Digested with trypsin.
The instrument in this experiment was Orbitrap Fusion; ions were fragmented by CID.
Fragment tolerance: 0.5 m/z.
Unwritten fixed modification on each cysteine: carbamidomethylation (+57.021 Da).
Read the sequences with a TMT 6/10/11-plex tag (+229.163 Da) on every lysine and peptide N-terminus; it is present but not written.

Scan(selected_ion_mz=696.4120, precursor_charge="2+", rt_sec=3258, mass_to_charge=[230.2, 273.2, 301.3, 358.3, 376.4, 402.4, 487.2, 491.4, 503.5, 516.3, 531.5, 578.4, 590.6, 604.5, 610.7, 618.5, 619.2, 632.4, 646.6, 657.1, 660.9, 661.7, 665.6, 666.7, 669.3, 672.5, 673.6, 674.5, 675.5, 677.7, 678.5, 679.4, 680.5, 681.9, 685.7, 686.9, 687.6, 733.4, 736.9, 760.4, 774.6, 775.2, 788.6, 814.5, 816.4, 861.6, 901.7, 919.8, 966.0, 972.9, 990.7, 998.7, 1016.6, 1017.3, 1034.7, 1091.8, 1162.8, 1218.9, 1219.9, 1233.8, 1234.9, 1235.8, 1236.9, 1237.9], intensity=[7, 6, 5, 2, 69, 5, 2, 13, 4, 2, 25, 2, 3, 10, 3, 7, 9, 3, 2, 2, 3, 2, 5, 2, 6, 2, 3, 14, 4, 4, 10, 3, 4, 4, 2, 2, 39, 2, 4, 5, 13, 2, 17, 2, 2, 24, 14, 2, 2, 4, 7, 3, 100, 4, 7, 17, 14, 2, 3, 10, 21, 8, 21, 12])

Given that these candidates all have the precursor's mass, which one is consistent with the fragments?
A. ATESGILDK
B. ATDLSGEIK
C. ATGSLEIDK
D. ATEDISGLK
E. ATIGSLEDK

A, ATESGILDK. In terms of matched b and y ions, the counts are 15 for A, 9 for B, 11 for C, 9 for D and 9 for E.

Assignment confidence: very high, 99%
Ions assigned: 301.3: b1 | 358.3: y1-H2O | 376.4: y1 | 402.4: b2 | 491.4: y2 | 503.5: a3 | 531.5: b3 | 604.5: y3 | 618.5: b4 | 687.6: precursor-H2O++ | 774.6: y5 | 788.6: b6 | 861.6: y6 | 901.7: b7 | 990.7: y7 | 998.7: b8-H2O | 1016.6: b8 | 1091.8: y8